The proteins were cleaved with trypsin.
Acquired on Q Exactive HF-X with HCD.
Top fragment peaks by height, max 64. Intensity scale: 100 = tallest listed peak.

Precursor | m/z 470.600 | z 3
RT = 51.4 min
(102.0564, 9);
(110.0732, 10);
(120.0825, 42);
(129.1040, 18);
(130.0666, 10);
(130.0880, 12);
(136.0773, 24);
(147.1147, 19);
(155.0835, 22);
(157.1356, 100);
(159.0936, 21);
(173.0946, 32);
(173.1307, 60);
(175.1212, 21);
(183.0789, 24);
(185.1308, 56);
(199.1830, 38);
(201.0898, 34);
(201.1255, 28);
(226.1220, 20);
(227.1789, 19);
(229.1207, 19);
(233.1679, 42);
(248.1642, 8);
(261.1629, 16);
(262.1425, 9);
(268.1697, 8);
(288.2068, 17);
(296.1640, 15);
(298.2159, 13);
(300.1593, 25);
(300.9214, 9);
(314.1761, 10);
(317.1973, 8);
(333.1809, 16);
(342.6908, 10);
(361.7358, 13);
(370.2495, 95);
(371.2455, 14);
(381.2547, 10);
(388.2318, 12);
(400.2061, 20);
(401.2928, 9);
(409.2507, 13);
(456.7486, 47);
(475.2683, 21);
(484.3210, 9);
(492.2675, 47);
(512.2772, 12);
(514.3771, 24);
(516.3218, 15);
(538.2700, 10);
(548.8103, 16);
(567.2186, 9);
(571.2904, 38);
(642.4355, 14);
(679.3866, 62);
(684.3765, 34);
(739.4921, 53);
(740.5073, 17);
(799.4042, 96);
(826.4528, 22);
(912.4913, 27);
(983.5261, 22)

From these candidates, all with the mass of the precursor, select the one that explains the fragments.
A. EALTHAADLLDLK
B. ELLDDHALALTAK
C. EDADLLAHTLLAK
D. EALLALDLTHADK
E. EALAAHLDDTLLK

Choice D (EALLALDLTHADK).

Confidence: 99%
Fragment assignments: 147.1147 [y1], 262.1425 [y2], 333.1809 [y3], 571.2904 [y5], 684.3765 [y6], 342.6908 [y6^2], 799.4042 [y7], 400.2061 [y7^2], 912.4913 [y8], 456.7486 [y8^2], 983.5261 [y9], 492.2675 [y9^2], 548.8103 [y10^2], 201.0898 [b2], 314.1761 [b3], 129.1040 [y1-H2O], 130.0880 [y1-NH3], 183.0789 [b2-H2O], 296.1640 [b3-H2O], 409.2507 [b4-H2O], 102.0564 [a1], 173.0946 [a2], 298.2159 [int(ALL)], 300.1593 [int(ALD)], 110.0732 [imm(H)]